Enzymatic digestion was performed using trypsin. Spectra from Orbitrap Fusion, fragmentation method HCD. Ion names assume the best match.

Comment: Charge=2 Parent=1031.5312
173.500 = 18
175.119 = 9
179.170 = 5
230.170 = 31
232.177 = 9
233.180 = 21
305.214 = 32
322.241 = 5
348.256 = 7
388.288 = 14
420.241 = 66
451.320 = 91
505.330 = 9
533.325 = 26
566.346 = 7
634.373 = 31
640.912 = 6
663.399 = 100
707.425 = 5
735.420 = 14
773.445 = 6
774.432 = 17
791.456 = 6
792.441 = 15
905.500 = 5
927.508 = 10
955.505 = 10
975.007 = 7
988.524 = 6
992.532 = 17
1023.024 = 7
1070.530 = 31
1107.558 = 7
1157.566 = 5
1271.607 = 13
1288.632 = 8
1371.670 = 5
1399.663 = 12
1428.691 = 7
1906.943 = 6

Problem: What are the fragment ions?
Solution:
  663.399 y3
  451.320 y1
  420.241 b1
  305.214 whole tag
  1070.530 b7
  634.373 b3
  533.325 b2
  992.532 y6
  774.432 b5-H2O
  792.441 b5
  735.420 b4
  1271.607 b9
  1399.663 b10
  927.508 a6
  955.505 b6
  505.330 a2
  1107.558 y7
  1428.691 y10
  1023.024 parent-NH3++
  566.346 y2
  791.456 y4
  773.445 y4-H2O
  1157.566 b8
  905.500 y5
  707.425 a4
  1371.670 a10

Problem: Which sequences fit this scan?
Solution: [TMTpro]-DLTTGYDSNQPDK[TMTpro]
Probability: 99%
Also possible: none